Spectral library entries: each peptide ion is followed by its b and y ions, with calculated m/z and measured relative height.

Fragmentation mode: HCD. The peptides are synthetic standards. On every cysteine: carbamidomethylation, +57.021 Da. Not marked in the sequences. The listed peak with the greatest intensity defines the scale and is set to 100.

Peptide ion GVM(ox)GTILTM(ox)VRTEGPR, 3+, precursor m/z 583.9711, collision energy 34
797.408 / 32 (y14++);
788.397 / 10 (b15++);
723.890 / 100 (y13++);
715.385 / 13 (y6);
695.380 / 24 (y12++);
688.370 / 8 (b7);
644.856 / 63 (y11++);
588.314 / 76 (y10++);
559.283 / 8 (y5);
531.772 / 44 (y9++);
481.248 / 6 (y8++);
462.202 / 3 (b5);
458.236 / 5 (y4);
407.730 / 8 (y7++);
361.154 / 3 (b4);
329.193 / 32 (y3);
304.133 / 19 (b3);
272.172 / 5 (y2);
175.119 / 19 (y1);
165.100 / 2 (y3++);
157.097 / 40 (b2)

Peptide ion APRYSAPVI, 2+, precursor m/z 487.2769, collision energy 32
842.452 / 32 (b8);
743.383 / 2 (b7);
646.331 / 100 (b6);
575.294 / 22 (b5);
372.195 / 35 (b7++);
328.223 / 6 (y3);
325.198 / 1 (b3);
323.669 / 4 (b6++);
288.150 / 2 (b5++);
231.170 / 2 (y2);
169.097 / 5 (b2);
132.102 / 22 (y1)

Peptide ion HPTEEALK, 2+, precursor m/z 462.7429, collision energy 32
787.420 / 100 (y7);
778.373 / 9 (b7);
690.367 / 33 (y6);
665.289 / 30 (b6);
594.252 / 12 (b5);
589.319 / 11 (y5);
465.209 / 7 (b4);
460.277 / 7 (y4);
394.213 / 34 (y7++);
331.234 / 16 (y3);
260.197 / 8 (y2);
235.119 / 73 (b2);
147.113 / 44 (y1)

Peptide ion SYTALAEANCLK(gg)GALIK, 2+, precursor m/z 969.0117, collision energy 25
1677.827 / 11 (b15);
1564.742 / 9 (b14);
1514.836 / 23 (y13);
1436.684 / 14 (b12);
1401.752 / 100 (y12);
1330.715 / 97 (y11);
1201.672 / 76 (y10);
1130.635 / 74 (y9);
1081.462 / 11 (b10);
1016.592 / 28 (y8);
843.964 / 24 (y15++);
839.417 / 8 (b15++);
807.388 / 10 (b8);
793.440 / 30 (y14++);
757.922 / 16 (y13++);
743.477 / 24 (y6);
736.351 / 19 (b7);
701.380 / 11 (y12++);
607.309 / 27 (b6);
536.271 / 23 (b5);
501.340 / 44 (y5);
423.187 / 30 (b4);
373.281 / 19 (y3);
352.150 / 13 (b3);
260.197 / 20 (y2);
251.103 / 8 (b2);
147.113 / 12 (y1)

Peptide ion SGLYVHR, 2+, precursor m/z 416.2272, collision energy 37
744.415 / 4 (y6);
687.394 / 14 (y5);
574.310 / 100 (y4);
411.246 / 65 (y3);
312.178 / 45 (y2);
287.658 / 5 (y4++);
258.145 / 18 (b3);
175.119 / 78 (y1);
145.061 / 14 (b2)

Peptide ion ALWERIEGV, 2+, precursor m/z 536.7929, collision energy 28
1001.541 / 2 (y8);
955.500 / 7 (b8);
898.478 / 21 (b7);
888.457 / 100 (y7);
769.436 / 7 (b6);
702.378 / 36 (y6);
656.352 / 5 (b5);
573.336 / 12 (y5);
501.274 / 4 (y8++);
444.732 / 27 (y7++);
371.208 / 3 (b3);
304.150 / 2 (y3);
185.128 / 18 (b2);
175.108 / 16 (y2);
118.086 / 6 (y1)

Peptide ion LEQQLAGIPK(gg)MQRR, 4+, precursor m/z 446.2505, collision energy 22
740.394 / 12 (b7);
706.401 / 1 (y11++);
683.372 / 1 (b6);
642.372 / 7 (y10++);
612.335 / 17 (b5);
585.830 / 71 (y9++);
550.311 / 100 (y8++);
521.801 / 4 (y7++);
513.956 / 1 (y12+++);
499.251 / 27 (b4);
465.259 / 84 (y6++);
428.584 / 1 (y10+++);
390.889 / 2 (y9+++);
371.193 / 5 (b3);
310.508 / 8 (y6+++);
243.134 / 4 (b2);
175.119 / 1 (y1)

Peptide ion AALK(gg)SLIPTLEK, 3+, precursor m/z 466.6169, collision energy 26
900.540 / 2 (y8);
813.508 / 1 (y7);
811.504 / 9 (b7);
700.424 / 9 (y6);
698.420 / 46 (b6);
628.385 / 4 (y10++);
587.340 / 100 (y5);
585.336 / 3 (b5);
571.843 / 2 (y9++);
498.303 / 3 (b4);
490.287 / 6 (y4);
406.255 / 2 (b7++);
389.239 / 4 (y3);
350.716 / 2 (y6++);
349.713 / 4 (b6++);
294.174 / 39 (y5++);
276.155 / 2 (y2);
256.166 / 2 (b3);
147.113 / 2 (y1);
143.081 / 3 (b2)

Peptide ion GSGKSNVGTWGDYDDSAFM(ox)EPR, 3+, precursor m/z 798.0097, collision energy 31
1604.632 / 4 (y13);
1418.553 / 33 (y12);
1361.531 / 16 (y11);
1246.505 / 27 (y10);
1146.517 / 26 (b12);
1083.441 / 78 (y9);
1031.490 / 5 (b11);
974.469 / 19 (b10);
968.414 / 66 (y8);
853.387 / 63 (y7);
802.820 / 11 (y13++);
788.390 / 49 (b9);
766.355 / 63 (y6);
695.318 / 95 (y5);
687.342 / 24 (b8);
630.321 / 55 (b7);
548.250 / 47 (y4);
531.252 / 16 (b6);
417.209 / 7 (b5);
401.214 / 31 (y3);
348.163 / 13 (y5++);
330.177 / 9 (b4);
274.628 / 5 (y4++);
272.172 / 100 (y2);
202.082 / 11 (b3);
175.119 / 19 (y1);
145.061 / 8 (b2)

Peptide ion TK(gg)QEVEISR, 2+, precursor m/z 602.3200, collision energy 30
1102.585 / 2 (y8);
942.489 / 3 (b7);
860.447 / 100 (y7);
829.405 / 2 (b6);
732.389 / 34 (y6);
700.362 / 4 (b5);
603.346 / 18 (y5);
601.294 / 4 (b4);
551.796 / 21 (y8++);
504.278 / 17 (y4);
472.251 / 11 (b3);
375.235 / 9 (y3);
344.193 / 23 (b2);
262.151 / 10 (y2);
175.119 / 3 (y1)

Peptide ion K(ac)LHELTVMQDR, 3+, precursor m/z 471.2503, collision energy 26
863.499 / 14 (b7);
764.430 / 36 (b6);
749.361 / 10 (y6);
663.382 / 21 (b5);
648.313 / 27 (y5);
549.245 / 100 (y4);
432.253 / 2 (b7++);
421.256 / 7 (b3);
418.204 / 52 (y3);
382.719 / 9 (b6++);
332.195 / 6 (b5++);
324.660 / 5 (y5++);
290.146 / 6 (y2);
284.197 / 2 (b2);
275.126 / 14 (y4++);
175.119 / 12 (y1)

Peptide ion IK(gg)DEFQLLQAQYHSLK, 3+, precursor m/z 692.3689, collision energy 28
1328.732 / 2 (y11);
1229.652 / 3 (b9);
1200.674 / 19 (y10);
1101.594 / 22 (b8);
1087.589 / 54 (y9);
988.510 / 83 (b7);
981.508 / 20 (y15++);
974.505 / 100 (y8);
964.997 / 3 (b15++);
908.455 / 5 (b14++);
875.426 / 99 (b6);
864.939 / 5 (b13++);
860.439 / 47 (y14++);
846.447 / 95 (y7);
802.925 / 4 (y13++);
775.410 / 33 (y6);
747.367 / 35 (b5);
738.404 / 6 (y12++);
664.870 / 3 (y11++);
650.848 / 4 (b10++);
647.351 / 31 (y5);
615.330 / 7 (b9++);
600.840 / 7 (y10++);
600.299 / 18 (b4);
551.301 / 11 (b8++);
544.298 / 18 (y9++);
494.759 / 33 (b7++);
487.756 / 13 (y8++);
484.288 / 24 (y4);
471.256 / 7 (b3);
438.217 / 51 (b6++);
423.727 / 9 (y7++);
374.187 / 7 (b5++);
356.229 / 11 (b2);
347.229 / 19 (y3);
260.197 / 6 (y2);
147.113 / 13 (y1)

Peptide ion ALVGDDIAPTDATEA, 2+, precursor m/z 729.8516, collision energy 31
1240.606 / 6 (b13);
1139.558 / 12 (b12);
1068.521 / 25 (b11);
953.494 / 12 (b10);
775.347 / 29 (y8);
755.393 / 82 (b8);
704.310 / 100 (y7);
684.356 / 51 (b7);
571.272 / 49 (b6);
341.218 / 8 (b4);
320.145 / 20 (y3);
284.197 / 31 (b3);
219.098 / 31 (y2);
185.128 / 82 (b2)

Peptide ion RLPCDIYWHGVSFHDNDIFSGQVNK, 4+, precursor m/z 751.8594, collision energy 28
1236.585 / 13 (y11);
1121.559 / 9 (y10);
1113.513 / 9 (b18++);
1104.530 / 26 (b8);
1056.971 / 13 (b17++);
1043.990 / 9 (y18++);
1007.516 / 13 (y9);
950.950 / 22 (y17++);
942.436 / 13 (b15++);
918.450 / 39 (b7);
912.415 / 4 (y23+++);
892.489 / 22 (y8);
884.922 / 9 (b14++);
882.421 / 30 (y16++);
839.718 / 4 (b21+++);
816.393 / 9 (b13++);
804.376 / 4 (y14++);
791.701 / 4 (b19+++);
788.378 / 4 (y20+++);
779.405 / 65 (y7);
755.387 / 26 (b6);
742.859 / 17 (b12++);
704.983 / 100 (b17+++);
696.329 / 13 (y18+++);
687.326 / 9 (y12++);
666.641 / 13 (b16+++);
649.809 / 17 (b10++);
642.303 / 43 (b5);
634.303 / 13 (y17+++);
632.336 / 35 (y6);
628.626 / 17 (b15+++);
621.298 / 17 (b9++);
545.304 / 9 (y5);
360.224 / 9 (y3);
261.156 / 26 (y2);
147.113 / 13 (y1)